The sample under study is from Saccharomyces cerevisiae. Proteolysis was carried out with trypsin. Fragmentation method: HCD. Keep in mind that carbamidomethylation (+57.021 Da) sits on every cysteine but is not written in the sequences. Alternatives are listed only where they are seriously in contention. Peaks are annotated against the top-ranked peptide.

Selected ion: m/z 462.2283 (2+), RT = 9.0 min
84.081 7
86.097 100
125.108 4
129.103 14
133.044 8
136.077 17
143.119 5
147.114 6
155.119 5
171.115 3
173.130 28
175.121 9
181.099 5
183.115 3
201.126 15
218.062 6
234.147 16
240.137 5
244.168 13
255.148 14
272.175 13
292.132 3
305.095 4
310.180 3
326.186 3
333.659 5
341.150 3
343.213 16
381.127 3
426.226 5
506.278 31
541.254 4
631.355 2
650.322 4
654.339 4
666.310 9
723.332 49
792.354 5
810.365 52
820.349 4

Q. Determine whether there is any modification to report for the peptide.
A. No modification to report.

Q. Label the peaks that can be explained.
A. 86.097 -> imm L/I | 810.365 -> y7 | 723.332 -> y6 | 506.278 -> y4 | 173.130 -> a2 | 136.077 -> imm Y | 343.213 -> y3 | 201.126 -> b2 | 255.148 -> y2-NH3 | 272.175 -> y2 | 175.121 -> y1 | 666.310 -> y5 | 133.044 -> imm C(cam) | 218.062 -> int(GC) | 333.659 -> y5++ | 792.354 -> y7-H2O | 240.137 -> b3-H2O | 305.095 -> int(SGC) | 183.115 -> b2-H2O | 326.186 -> y3-NH3 | 381.127 -> int(GCY)

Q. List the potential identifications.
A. LSGCYAPR
Match probability: 0.99